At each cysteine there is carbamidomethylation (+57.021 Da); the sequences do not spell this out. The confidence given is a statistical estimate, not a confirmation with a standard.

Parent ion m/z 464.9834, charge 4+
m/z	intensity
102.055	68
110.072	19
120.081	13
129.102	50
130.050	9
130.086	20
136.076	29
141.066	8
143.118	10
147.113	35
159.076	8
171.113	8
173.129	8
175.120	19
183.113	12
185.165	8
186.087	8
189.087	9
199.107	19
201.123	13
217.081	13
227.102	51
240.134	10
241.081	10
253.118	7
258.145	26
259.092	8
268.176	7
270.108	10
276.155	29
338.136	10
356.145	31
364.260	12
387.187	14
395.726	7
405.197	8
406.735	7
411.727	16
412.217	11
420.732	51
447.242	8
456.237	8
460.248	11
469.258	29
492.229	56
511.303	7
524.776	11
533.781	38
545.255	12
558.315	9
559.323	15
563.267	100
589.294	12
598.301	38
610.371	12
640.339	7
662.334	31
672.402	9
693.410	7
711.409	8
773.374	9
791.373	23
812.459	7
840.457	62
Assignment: KRPEVTEPEEVASEEK (90%)
Modifications: none
Monoisotopic mass: 1855.9163 Da
Precursor mass error: -6.4 ppm
Bonds covered: 12 of 15
Species: Mus musculus
Measured neutral mass: 1855.904 Da
Order not fixed by the main ion series: K1-E4
Peak identities:
102.06	immonium E
129.10	y1-H2O
130.09	y1-NH3
141.07	internal-AS-H2O
143.12	internal-VA-CO
147.11	y1
159.08	internal-AS
171.11	internal-VA
173.13	internal-VT-CO
183.11	internal-VT-H2O
189.09	internal-SE-CO
199.11	internal-PE-CO
201.12	internal-VT
217.08	internal-SE
227.10	internal-PE
241.08	internal-EE-H2O
258.15	y2-H2O
259.09	internal-EE
268.18	b2-NH3
276.16	y2
338.14	internal-EPE-H2O
356.15	internal-EPE
387.19	y3-H2O
405.20	y3
411.73	b7-H2O^2
412.22	b7-NH3^2
420.73	b7^2
460.25	b8-H2O^2
469.26	b8^2
492.23	y4
511.30	b4
524.78	b9-H2O^2
533.78	b9^2
545.26	y5-H2O
563.27	y5
589.29	b10-H2O^2
598.30	b10^2
610.37	b5
662.33	y6
693.41	b6-H2O
711.41	b6
773.37	y7-H2O
791.37	y7
812.46	a7
840.46	b7

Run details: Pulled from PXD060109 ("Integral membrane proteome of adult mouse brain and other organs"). Organism(s): Mus musculus. Conditions of this sample: genotype: wild type; material: skeletal muscle; extract: integral membrane fraction (carbonate-extracted); time: adult. Peptides were produced with trypsin as the protease.